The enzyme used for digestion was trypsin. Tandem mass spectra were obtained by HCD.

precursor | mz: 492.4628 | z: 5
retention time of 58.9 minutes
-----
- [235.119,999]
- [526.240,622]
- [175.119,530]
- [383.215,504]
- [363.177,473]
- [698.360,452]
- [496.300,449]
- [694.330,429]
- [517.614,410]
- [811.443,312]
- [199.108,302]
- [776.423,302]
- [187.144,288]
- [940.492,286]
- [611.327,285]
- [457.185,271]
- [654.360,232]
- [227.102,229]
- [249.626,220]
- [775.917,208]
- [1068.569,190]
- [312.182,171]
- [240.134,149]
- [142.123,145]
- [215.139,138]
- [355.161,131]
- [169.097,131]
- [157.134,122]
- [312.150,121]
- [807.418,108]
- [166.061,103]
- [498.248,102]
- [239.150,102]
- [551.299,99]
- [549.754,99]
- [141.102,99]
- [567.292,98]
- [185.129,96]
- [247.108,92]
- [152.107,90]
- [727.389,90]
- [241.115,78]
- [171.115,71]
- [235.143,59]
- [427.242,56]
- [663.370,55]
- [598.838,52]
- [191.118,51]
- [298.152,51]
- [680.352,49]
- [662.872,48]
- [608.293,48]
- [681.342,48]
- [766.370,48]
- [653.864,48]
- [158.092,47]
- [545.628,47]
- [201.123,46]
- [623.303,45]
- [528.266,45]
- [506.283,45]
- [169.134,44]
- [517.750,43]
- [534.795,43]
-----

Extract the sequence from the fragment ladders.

Precursor record: m/z 492.4628 | charge 5+ | neutral mass 2457.278 Da.

The y-ion series, read from the C-terminus, with a start of 19.018 (water plus a proton):
y1 175.119: +156.101 = R
y2 312.182: +137.063 = H
y3 383.215: +71.033 = A
y4 496.300: +113.085 = L/I
y5 611.327: +115.027 = D
y6 698.360: +87.033 = S
y7 811.443: +113.083 = L/I
y8 940.492: +129.049 = E
y9 1068.569: +128.077 = K
The gap from the last y ion to the whole peptide (MH+) is 1389.72, which corresponds to an unresolved gap

b ions: N-terminus first, starting mass one proton (1.007):
b2 235.119: +234.112 = possibly A + Y, or F + S, or H + P (order not shown)
b3 363.177: +128.058 = Q
b4 526.240: +163.063 = Y
b5 623.303: +97.063 = P
b6 694.330: +71.027 = A
b7 807.418: +113.088 = L/I

Across the two ladders, b 807.418 to the complement of y 1068.569: 583.31 = an unresolved gap

That gives [234.112 Da]QYPAL[583.31 Da]KELSDLAHR; these steps do not settle the rest. Any L could be I.

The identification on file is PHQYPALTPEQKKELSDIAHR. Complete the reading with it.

PH weighs 234.112, for the gap of 234.112.
TPEQK weighs 583.297, for the gap of 583.31.
Whole peptide: calculated 2457.276 Da, measured 2457.278.

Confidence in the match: 99%
Labelled peaks:
y1+	175.12
y2+	312.18
y3+	383.22
y4+	496.30
y5+	611.33
y6+	698.36
y7+	811.44
y8+	940.49
y9+	1068.57
y9++	534.80
y10++	598.84
y11++	662.87
y12++	727.39
y13++	775.92
y13+++	517.61
y14+++	551.30
b2+	235.12
b3+	363.18
b4+	526.24
b5+	623.30
b5++	312.15
b6+	694.33
b7+	807.42
y1-NH3+	158.09
y6-H2O+	680.35
y6-NH3+	681.34
y11-H2O++	653.86
y11-NH3++	654.36
a4+	498.25
int. PA-CO	141.10
int. AL-CO	157.13
int. PA	169.10
int. TP-CO	171.12
int. AL	185.13
int. LT-CO	187.14
int. TP	199.11
int. LS	201.12
int. LT	215.14
int. PE	227.10
int. PEQ	355.16
y11++ 13C	663.37
y13++ 13C	776.42